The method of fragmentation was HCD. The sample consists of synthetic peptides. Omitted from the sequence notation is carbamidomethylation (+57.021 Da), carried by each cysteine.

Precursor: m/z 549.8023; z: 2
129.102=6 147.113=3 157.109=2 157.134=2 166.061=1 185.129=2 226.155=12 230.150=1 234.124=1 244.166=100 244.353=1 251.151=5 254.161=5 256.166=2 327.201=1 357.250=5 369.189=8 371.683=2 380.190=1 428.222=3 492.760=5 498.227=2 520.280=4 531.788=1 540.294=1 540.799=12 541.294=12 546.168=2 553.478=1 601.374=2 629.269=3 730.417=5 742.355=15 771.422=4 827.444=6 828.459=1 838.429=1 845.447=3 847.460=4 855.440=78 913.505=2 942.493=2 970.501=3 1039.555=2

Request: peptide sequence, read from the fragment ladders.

Precursor neutral mass is 1097.590 Da (m/z 549.8023, charge state 2+).

y series, read from the C-terminus, starting from water plus a proton (19.018):
y1 147.113: +128.095 = K
y2 244.166: +97.053 = P
y3 357.250: +113.084 = L/I
y5 601.374: +244.124 = a gap that could be F + P, or L/I + M
y6 730.417: +129.043 = E
y7 845.447: +115.030 = D
y8 942.493: +97.046 = P
How far from the last y ion to MH+? 156.10 = R

Series: b; read from: N-terminus; start: a proton (1.007):
b2 254.161: +253.154 = a gap that could be P + R
b3 369.189: +115.028 = D
b4 498.227: +129.038 = E
b5 629.269: +131.042 = M
b6 742.355: +113.086 = L/I
b7 855.440: +113.085 = L/I
Mass difference, last b ion to MH+ minus H2O: 225.15 = a gap that could be K + P

The peptide comes out as RPDEMLLPK, calculated mass 1097.590 Da. Telling L from I takes more than these masses.

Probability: 0.99
Marked peaks: y1-H2O 129.102 | y1 147.113 | y2-H2O 226.155 | y2 244.166 | b2 254.161 | y3 357.250 | b3 369.189 | b6(2+) 371.683 | b7(2+) 428.222 | b4 498.227 | parent-H2O(2+) 540.799 | parent-NH3(2+) 541.294 | y5 601.374 | b5 629.269 | y6 730.417 | b6 742.355 | a7 827.444 | y7 845.447 | b7 855.440 | y8 942.493